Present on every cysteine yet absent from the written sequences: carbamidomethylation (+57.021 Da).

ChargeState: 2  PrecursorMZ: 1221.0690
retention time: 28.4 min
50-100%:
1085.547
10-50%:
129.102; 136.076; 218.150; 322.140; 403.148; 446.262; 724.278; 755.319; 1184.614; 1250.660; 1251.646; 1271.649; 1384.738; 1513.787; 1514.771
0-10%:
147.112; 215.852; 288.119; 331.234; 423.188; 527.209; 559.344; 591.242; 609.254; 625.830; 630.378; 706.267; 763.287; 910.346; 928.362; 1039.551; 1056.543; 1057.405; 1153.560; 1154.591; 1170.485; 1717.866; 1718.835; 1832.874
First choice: TGYTGEDGFEISVPS[Formyl]ENALDLAK
Confidence: 85%
Modifications: formylation on S15 | Molecular formula: C106H161N25O41 | Mass error: -1.9 ppm | Intensity explained: 79% | Cleavages seen: 15 of 22 | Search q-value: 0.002 | Species: Brachypodium distachyon | Order not shown by the fragments: T1-Y3, G5-E6, G8-F9, P14-N17
What each peak is:
| m/z | ion |
|---|---|
| 129.102 | y1-H2O |
| 136.076 | imm Y |
| 147.112 | y1 |
| 218.150 | y2 |
| 288.119 | internal TGE |
| 322.140 | b3 |
| 331.234 | y3 |
| 403.148 | internal TGED |
| 423.188 | b4 |
| 446.262 | y4 |
| 527.209 | internal PS[Formyl]ENA |
| 559.344 | y5 |
| 591.242 | b6-H2O |
| 609.254 | b6 |
| 630.378 | y6 |
| 706.267 | b7-H2O |
| 724.278 | b7 |
| 763.287 | b8-H2O |
| 910.346 | b9-H2O |
| 928.362 | b9 |
| 1057.405 | b10 |
| 1085.547 | y10 |
| 1170.485 | b11 |
| 1184.614 | y11 |
| 1271.649 | y12 |
| 1384.738 | y13 |
| 1513.787 | y14 |
| 1717.866 | y16 |
| 1832.874 | y17 |

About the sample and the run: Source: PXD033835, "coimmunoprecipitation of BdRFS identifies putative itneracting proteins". The sample derives from Brachypodium distachyon. Conditions of this sample: material: leaf; health: healthy; extract: co-immunoprecipitation eluate, in-gel trypsin digest. Digest: trypsin. Acquired on Q Exactive HF with HCD.